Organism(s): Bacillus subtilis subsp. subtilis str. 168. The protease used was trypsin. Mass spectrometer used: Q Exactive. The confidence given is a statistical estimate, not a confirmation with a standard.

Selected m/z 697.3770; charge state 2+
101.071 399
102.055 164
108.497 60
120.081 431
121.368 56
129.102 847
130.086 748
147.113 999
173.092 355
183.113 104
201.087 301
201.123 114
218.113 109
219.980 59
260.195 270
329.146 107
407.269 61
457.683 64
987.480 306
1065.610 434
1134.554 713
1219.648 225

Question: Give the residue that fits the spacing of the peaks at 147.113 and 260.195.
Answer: Observed difference: 113.082. Matching residue: leucine or isoleucine (L/I). Residue mass: 113.084.

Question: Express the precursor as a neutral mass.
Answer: The expression (m/z − 1.00728) × 2 evaluates to 1392.739 Da.

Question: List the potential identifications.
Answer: AEQPIRYEFIK
Assignment confidence: 0.99
Also possible: none

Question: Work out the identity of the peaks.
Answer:
- imm. Q, 101.071
- imm. E, 102.055
- imm. F, 120.081
- y(1)-H2O+, 129.102
- y(1)-NH3+, 130.086
- y(1)+, 147.113
- a(2)+, 173.092
- b(2)+, 201.087
- y(2)+, 260.195
- b(3)+, 329.146
- y(3)+, 407.269
- b(8)+, 987.480
- y(8)+, 1065.610
- b(9)+, 1134.554